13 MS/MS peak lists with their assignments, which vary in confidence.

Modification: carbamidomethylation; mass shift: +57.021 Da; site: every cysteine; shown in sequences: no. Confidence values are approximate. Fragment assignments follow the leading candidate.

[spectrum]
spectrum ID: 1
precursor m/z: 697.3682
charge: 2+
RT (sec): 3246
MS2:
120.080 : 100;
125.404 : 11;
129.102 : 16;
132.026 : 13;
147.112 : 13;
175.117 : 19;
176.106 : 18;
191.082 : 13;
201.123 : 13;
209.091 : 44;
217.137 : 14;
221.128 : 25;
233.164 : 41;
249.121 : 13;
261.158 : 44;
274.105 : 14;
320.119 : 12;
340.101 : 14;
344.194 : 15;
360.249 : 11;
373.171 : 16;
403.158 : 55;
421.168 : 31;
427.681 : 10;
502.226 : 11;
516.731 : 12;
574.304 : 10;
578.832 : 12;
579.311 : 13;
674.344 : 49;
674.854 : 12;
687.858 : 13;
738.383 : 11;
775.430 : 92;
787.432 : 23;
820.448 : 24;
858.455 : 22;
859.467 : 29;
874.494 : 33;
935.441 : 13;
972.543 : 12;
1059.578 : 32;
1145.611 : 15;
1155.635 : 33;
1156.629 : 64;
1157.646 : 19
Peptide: no reliable match

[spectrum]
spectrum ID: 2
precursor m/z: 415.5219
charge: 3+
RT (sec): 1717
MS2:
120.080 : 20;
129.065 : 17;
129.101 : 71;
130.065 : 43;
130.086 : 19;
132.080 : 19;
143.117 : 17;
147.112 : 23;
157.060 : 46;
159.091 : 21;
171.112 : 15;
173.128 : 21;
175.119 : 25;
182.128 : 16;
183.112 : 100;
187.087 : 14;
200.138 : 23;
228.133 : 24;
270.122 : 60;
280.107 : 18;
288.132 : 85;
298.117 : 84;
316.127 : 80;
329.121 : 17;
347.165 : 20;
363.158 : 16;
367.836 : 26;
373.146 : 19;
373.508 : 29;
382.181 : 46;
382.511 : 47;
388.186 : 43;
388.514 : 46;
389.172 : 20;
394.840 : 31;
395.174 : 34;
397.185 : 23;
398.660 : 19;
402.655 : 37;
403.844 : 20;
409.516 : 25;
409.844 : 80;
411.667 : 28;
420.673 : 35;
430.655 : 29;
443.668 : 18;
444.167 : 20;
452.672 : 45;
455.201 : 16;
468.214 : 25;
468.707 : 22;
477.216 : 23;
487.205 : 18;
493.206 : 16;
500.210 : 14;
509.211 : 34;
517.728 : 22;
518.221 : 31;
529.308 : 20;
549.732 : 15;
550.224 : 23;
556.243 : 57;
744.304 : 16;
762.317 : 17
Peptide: not identified

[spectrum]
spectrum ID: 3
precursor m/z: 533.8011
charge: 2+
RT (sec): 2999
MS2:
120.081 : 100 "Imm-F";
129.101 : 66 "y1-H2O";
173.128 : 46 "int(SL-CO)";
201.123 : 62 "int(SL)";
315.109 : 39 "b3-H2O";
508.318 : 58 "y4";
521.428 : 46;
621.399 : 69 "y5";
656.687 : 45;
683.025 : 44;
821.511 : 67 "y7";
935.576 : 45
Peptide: MNSLIFTLK
Conf.: 0.90
Not ruled out: none close
Share of listed intensity explained: 74% | Order not fixed by the main ion series: M1-N2, S3-L4, F6-K9

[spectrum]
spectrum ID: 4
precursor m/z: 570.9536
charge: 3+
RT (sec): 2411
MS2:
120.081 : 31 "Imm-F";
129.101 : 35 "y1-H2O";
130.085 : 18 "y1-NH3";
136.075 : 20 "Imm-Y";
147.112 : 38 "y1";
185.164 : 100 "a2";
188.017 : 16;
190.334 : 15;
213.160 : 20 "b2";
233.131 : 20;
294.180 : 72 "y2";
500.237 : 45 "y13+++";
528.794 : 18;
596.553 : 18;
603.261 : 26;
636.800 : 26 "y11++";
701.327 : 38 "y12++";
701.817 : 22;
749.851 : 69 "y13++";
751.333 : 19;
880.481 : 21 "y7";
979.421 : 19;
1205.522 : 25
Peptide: VIPEGYGDRPFADFK
Conf.: 0.90
Not ruled out: none close
Share of listed intensity explained: 73% | Order not fixed by the main ion series: V1-I2, G5-D8, R9-D13

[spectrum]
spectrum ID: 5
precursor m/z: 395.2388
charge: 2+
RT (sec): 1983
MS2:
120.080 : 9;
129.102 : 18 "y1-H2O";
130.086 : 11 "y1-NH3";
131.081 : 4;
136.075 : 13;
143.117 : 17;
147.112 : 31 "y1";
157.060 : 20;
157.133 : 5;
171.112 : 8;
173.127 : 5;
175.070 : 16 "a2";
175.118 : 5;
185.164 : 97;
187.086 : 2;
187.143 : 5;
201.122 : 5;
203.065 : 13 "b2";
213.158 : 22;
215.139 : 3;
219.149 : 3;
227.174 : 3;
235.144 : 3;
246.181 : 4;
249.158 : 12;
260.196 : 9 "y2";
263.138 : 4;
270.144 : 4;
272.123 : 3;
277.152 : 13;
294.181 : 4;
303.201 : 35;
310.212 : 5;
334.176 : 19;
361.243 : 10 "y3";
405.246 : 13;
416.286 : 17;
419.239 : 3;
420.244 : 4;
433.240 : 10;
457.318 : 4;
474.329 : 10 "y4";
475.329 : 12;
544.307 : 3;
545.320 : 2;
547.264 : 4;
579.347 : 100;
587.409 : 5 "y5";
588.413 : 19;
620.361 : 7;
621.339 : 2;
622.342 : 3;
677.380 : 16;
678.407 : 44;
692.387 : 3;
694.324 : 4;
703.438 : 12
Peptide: SDILTLK
Conf.: 0.85
Not ruled out: none close
Share of listed intensity explained: 17% | Order not fixed by the main ion series: S1-D2

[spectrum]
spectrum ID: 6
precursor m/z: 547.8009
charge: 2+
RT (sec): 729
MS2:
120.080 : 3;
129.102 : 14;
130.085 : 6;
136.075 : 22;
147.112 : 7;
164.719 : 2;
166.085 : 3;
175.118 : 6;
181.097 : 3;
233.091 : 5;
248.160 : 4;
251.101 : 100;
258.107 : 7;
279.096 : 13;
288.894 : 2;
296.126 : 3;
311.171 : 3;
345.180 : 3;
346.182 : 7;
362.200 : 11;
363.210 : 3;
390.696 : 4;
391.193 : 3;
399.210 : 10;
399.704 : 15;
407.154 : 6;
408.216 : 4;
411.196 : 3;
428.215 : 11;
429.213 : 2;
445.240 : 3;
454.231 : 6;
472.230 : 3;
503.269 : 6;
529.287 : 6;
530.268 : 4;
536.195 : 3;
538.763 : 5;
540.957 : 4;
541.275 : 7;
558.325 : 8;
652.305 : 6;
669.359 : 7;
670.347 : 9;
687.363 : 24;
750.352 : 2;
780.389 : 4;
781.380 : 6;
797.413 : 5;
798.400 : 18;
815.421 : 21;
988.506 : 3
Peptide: not identified

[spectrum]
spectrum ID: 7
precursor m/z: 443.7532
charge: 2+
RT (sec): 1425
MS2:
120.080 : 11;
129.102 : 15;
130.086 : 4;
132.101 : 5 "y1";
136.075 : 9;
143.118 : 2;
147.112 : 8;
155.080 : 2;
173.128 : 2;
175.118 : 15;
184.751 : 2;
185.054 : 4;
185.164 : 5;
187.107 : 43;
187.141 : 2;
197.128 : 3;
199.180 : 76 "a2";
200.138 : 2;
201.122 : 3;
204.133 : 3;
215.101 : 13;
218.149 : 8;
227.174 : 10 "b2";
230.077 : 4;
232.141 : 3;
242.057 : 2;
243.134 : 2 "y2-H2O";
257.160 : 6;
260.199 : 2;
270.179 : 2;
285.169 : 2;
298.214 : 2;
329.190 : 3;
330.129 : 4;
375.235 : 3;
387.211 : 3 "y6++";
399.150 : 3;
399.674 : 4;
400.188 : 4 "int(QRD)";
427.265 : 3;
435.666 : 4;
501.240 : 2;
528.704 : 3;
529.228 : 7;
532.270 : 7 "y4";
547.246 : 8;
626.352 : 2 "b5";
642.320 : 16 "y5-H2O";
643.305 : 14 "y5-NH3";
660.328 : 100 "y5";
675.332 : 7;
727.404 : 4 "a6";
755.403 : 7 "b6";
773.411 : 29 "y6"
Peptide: LIQRDEL
Conf.: 0.75
Not ruled out: none close

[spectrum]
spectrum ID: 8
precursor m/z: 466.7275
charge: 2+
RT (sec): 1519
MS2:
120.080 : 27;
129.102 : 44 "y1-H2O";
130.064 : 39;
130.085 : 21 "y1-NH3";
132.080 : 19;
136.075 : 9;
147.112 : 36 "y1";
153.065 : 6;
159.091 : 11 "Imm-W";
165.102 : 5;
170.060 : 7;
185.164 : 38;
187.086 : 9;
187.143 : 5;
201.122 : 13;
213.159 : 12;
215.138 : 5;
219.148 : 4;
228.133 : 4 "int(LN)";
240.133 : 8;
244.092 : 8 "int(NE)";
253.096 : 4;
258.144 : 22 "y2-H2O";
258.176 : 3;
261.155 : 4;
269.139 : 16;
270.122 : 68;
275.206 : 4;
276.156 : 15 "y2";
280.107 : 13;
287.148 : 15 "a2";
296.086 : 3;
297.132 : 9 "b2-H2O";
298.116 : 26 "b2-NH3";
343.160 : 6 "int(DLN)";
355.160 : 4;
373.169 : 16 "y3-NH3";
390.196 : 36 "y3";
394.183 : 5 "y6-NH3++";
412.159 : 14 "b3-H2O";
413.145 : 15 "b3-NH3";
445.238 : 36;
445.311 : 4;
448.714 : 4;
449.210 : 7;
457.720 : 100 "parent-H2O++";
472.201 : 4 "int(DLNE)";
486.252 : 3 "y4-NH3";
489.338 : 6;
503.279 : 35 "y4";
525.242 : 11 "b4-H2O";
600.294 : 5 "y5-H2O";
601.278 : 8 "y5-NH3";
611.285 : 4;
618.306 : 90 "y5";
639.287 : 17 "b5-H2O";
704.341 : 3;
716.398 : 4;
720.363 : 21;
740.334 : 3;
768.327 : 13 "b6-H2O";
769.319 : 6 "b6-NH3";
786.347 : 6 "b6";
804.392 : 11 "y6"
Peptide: QWDLNEK
Conf.: 0.99
Not ruled out: none close
Share of listed intensity explained: 60% | Order not fixed by the main ion series: none

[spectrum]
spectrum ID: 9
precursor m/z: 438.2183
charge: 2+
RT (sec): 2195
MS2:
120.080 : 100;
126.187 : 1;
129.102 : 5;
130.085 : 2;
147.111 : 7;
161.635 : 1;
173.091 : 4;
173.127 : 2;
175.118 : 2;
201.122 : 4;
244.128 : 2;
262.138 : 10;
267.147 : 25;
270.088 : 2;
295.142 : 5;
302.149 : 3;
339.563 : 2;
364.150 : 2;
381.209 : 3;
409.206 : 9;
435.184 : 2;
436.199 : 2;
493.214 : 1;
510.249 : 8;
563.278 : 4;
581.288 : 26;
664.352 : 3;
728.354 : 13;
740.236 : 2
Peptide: no confident match

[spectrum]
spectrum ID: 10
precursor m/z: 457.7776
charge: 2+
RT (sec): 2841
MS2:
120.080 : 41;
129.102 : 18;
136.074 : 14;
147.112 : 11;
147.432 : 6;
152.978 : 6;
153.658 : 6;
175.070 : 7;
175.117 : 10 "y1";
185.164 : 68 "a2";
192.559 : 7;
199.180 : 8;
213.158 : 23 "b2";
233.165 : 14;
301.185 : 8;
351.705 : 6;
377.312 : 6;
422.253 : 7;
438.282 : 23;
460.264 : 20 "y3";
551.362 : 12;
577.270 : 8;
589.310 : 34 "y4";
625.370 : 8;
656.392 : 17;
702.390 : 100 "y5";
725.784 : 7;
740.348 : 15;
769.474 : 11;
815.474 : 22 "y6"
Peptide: VLLEWVR
Conf.: 0.90
Not ruled out: none close
Share of listed intensity explained: 51% | Order not fixed by the main ion series: W5-V6

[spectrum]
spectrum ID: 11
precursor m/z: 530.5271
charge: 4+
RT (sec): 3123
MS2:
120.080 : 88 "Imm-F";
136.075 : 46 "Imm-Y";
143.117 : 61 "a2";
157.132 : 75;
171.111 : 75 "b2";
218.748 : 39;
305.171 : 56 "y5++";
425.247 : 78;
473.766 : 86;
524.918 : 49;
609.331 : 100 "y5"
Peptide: VAIPLPHDYFDELPDHIK
Conf.: 0.60
Not ruled out: none close

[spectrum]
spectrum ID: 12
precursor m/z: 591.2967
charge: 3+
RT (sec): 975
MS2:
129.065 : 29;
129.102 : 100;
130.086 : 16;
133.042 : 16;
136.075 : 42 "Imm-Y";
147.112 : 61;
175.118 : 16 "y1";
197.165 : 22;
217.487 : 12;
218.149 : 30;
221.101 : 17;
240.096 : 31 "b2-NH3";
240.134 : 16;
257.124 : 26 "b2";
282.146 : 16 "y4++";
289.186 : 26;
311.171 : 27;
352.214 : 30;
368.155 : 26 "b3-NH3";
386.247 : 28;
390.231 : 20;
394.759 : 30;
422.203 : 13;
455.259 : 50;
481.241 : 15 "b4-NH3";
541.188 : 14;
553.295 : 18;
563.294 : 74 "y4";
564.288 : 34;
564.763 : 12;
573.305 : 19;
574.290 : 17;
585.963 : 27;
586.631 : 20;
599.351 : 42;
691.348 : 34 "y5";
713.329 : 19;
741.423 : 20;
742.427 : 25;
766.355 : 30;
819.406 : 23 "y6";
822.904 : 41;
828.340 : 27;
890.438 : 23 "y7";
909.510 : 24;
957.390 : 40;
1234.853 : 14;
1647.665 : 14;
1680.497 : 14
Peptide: QQQIQQQAQQPYQR
Conf.: 0.90
Not ruled out: none close
Share of listed intensity explained: 24% | Order not fixed by the main ion series: Q3-Q7, P11-Q13

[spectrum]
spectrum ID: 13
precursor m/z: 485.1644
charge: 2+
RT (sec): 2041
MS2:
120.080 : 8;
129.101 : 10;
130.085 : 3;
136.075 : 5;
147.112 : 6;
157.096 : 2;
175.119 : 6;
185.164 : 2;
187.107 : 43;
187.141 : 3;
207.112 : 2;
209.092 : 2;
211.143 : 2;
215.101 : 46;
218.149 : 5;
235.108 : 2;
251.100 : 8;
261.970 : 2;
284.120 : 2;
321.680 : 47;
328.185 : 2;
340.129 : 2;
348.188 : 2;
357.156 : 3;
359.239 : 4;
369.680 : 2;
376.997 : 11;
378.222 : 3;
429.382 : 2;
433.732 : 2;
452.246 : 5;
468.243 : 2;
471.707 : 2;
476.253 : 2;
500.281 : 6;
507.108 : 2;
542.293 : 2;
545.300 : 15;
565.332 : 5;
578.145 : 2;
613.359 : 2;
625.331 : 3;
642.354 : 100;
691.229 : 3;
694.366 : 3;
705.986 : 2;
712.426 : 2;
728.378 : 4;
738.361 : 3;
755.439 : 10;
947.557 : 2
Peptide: unassigned

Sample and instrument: Sample: Caenorhabditis elegans. Sample conditions: material: embryos; treatment: heat stress (26 °C); extract: GFP-Trap immunoprecipitation. The proteins had been digested by trypsin. MS instrument: Orbitrap Exploris 480 | fragmentation: HCD.